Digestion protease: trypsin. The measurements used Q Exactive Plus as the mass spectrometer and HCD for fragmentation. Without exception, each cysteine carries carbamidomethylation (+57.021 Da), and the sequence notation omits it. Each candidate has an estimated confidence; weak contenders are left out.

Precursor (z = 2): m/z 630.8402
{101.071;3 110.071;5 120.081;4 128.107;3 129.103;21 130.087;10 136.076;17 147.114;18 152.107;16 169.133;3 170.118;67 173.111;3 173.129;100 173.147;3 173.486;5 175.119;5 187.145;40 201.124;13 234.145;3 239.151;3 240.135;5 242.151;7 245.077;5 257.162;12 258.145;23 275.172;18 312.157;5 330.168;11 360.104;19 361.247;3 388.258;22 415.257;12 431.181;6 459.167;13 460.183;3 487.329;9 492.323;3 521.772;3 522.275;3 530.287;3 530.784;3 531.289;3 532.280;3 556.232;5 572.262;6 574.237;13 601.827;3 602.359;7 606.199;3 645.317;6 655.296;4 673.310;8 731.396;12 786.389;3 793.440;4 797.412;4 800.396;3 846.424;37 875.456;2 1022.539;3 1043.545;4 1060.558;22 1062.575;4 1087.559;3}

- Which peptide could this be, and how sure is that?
  SLK(hib)DEDVLQK (0.90)

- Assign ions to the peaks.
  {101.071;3[imm Q] 110.071;5[n/a] 120.081;4[n/a] 128.107;3[n/a] 129.103;21[y1-18] 130.087;10[y1-17] 136.076;17[n/a] 147.114;18[y1] 152.107;16[n/a] 169.133;3[n/a] 170.118;67[n/a] 173.111;3[n/a] 173.129;100[a2] 173.147;3[n/a] 173.486;5[n/a] 175.119;5[n/a] 187.145;40[n/a] 201.124;13[b2] 234.145;3[n/a] 239.151;3[n/a] 240.135;5[n/a] 242.151;7[LQ internal] 245.077;5[DE internal] 257.162;12[y2-18] 258.145;23[y2-17] 275.172;18[y2] 312.157;5[n/a] 330.168;11[b5(2+)] 360.104;19[DED internal] 361.247;3[n/a] 388.258;22[y3] 415.257;12[b3] 431.181;6[n/a] 459.167;13[n/a] 460.183;3[n/a] 487.329;9[y4] 492.323;3[n/a] 521.772;3[y8-18(2+)] 522.275;3[y8-17(2+)] 530.287;3[b4] 530.784;3[y8(2+)] 531.289;3[y8(2+) M+1] 532.280;3[n/a] 556.232;5[n/a] 572.262;6[n/a] 574.237;13[K(hib)DED internal] 601.827;3[n/a] 602.359;7[y5] 606.199;3[n/a] 645.317;6[n/a] 655.296;4[n/a] 673.310;8[n/a] 731.396;12[y6] 786.389;3[n/a] 793.440;4[n/a] 797.412;4[n/a] 800.396;3[n/a] 846.424;37[y7] 875.456;2[n/a] 1022.539;3[n/a] 1043.545;4[n/a] 1060.558;22[y8] 1062.575;4[n/a] 1087.559;3[n/a]}

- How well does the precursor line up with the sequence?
  Calculated m/z 630.8377 implies an error of +3.9 ppm.

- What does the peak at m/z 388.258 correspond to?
  The annotation at m/z 388.258 is y3, which stands for the last 3 residues (LQK), charge 1+.

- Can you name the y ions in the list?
  y1, y2, y3, y4, y5, y6, y7 and y8.